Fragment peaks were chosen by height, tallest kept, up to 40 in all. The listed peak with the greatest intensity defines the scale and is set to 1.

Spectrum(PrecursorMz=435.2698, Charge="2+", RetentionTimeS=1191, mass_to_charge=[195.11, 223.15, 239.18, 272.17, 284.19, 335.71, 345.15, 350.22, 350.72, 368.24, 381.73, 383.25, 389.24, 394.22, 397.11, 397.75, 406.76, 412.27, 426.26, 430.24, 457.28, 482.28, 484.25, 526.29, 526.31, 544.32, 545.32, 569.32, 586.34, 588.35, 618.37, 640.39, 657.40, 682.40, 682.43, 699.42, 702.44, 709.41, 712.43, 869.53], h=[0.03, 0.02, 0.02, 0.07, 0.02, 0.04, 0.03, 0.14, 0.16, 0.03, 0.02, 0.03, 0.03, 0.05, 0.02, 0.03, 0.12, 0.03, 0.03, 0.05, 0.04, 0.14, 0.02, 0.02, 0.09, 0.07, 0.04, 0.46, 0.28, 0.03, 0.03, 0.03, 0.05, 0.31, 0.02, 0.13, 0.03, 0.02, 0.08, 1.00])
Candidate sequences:
* GLLSARPR, moderate
* VALSARPR, very weak
Different peptides fit this precursor.
Marked peaks (first sequence): 272.17 y2; 586.34 y5; 699.42 y6; 350.22 y6 2+; 406.76 y7 2+; 284.19 b3; 482.28 y4-NH3; 569.32 y5-NH3; 682.40 y6-NH3; 397.75 y7-H2O 2+; 426.26 p-H2O 2+; 869.53 p

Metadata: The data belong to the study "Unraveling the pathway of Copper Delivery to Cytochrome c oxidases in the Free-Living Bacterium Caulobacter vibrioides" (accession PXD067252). Species sampled: Caulobacter vibrioides NA1000. Experimental condition: strain: NA1000; material: whole cells. Peptides were produced with trypsin as the protease. The instrument in this experiment was timsTOF Pro.